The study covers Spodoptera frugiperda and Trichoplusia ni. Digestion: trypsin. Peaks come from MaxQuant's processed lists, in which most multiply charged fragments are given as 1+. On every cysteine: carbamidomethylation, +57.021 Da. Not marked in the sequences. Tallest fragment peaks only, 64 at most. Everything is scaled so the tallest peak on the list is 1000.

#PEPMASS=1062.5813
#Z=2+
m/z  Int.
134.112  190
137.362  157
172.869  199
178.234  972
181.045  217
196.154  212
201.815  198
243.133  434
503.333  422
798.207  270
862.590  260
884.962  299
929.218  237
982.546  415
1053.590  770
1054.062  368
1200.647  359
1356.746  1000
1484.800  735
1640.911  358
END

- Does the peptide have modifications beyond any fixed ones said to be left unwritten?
  None to report.

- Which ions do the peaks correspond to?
  b2 243.133, y4 503.333, y16(2+) 884.962, y8 982.546, y9 1053.590, p-17(2+) 1054.062, y10 1200.647, y12 1356.746, y13 1484.800, y15 1640.911

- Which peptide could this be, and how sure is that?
  ELLQGVQGVFAHNLDSLRK (0.99)

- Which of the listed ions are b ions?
  b2.